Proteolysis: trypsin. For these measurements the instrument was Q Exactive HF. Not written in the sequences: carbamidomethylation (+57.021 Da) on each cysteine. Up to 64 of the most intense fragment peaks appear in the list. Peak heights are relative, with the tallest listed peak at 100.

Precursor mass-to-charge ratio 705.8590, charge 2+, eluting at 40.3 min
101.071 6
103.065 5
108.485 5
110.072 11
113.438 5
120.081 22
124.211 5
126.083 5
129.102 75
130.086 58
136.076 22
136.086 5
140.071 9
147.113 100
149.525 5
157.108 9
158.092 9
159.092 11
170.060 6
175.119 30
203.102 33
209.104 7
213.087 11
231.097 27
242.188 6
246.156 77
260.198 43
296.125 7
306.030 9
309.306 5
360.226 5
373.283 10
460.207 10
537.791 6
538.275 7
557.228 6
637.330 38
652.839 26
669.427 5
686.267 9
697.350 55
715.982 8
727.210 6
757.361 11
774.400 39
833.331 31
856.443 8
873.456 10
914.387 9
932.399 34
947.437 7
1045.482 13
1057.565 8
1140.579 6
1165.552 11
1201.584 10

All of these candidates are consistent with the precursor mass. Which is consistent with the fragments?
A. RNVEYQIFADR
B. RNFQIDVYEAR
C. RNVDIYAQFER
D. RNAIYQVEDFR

Candidate B: RNFQIDVYEAR. How many b and y ions does each candidate match? 2 for A, 5 for B, 2 for C and 2 for D.

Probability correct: 99%
Peak identities:
m/z 175.119: y1
m/z 246.156: y2
m/z 637.330: y5
m/z 873.456: b7
m/z 1165.552: b9
m/z 157.108: y1-H2O
m/z 158.092: y1-NH3
m/z 757.361: b6-NH3
m/z 697.350: precursor-NH3++
m/z 101.071: immonium Q
m/z 120.081: immonium F
m/z 136.076: immonium Y